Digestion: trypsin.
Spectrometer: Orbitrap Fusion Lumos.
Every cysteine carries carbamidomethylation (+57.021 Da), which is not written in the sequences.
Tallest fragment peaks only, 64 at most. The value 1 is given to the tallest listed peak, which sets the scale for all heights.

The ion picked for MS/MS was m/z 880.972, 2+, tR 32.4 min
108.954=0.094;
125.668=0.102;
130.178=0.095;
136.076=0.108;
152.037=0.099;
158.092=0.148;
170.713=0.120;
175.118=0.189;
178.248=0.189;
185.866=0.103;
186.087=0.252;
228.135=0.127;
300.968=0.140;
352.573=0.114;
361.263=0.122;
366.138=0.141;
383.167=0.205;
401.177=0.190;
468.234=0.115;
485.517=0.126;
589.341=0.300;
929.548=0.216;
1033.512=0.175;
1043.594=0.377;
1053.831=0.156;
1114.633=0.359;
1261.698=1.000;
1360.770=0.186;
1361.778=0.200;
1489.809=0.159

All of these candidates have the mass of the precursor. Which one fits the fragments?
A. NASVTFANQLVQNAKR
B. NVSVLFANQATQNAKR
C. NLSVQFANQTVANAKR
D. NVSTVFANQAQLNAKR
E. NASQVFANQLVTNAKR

E

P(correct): 0.99
Assigned peaks: 158.092 -> a2 | 175.118 -> y1 | 186.087 -> b2 | 228.135 -> int QV | 383.167 -> b4-H2O | 401.177 -> b4 | 589.341 -> y5 | 929.548 -> y8 | 1043.594 -> y9 | 1114.633 -> y10 | 1261.698 -> y11 | 1360.770 -> y12 | 1361.778 -> y12 iso1